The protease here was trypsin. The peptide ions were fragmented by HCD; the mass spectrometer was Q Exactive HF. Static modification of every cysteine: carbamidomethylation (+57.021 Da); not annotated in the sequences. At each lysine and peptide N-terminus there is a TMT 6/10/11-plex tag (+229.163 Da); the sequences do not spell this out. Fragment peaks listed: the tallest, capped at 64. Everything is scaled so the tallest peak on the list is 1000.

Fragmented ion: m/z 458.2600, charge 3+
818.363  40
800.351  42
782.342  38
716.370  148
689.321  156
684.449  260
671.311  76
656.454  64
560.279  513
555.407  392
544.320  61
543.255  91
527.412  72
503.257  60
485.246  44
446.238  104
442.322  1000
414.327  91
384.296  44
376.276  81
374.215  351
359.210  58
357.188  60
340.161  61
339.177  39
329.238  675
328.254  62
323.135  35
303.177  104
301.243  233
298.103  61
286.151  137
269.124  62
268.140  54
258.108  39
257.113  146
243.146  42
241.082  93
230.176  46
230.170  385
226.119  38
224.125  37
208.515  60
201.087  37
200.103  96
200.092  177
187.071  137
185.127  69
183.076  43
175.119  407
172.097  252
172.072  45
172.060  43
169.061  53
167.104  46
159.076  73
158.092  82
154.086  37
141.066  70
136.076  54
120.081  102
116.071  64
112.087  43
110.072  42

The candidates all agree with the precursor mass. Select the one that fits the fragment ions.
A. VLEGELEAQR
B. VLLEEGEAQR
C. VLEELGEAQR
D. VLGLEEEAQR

Selected: B, VLLEEGEAQR.

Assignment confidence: confident
Assigned peaks: 112.087 = imm. R-17, 158.092 = y1-17, 159.076 = int(EG-28), 169.061 = int(EG-18), 175.119 = y1, 183.076 = int(EA-18), 187.071 = int(EG), 200.103 = int(AQ), 201.087 = int(EA), 230.170 = intact tag, 258.108 = int(GEA), 286.151 = y2-17, 301.243 = a1, 303.177 = y2, 329.238 = b1, 357.188 = y3-17, 374.215 = y3, 414.327 = a2, 442.322 = b2, 485.246 = y4-18, 503.257 = y4, 527.412 = a3, 543.255 = y5-17, 555.407 = b3, 560.279 = y5, 656.454 = a4, 671.311 = y6-18, 684.449 = b4, 689.321 = y6, 800.351 = y7-18, 818.363 = y7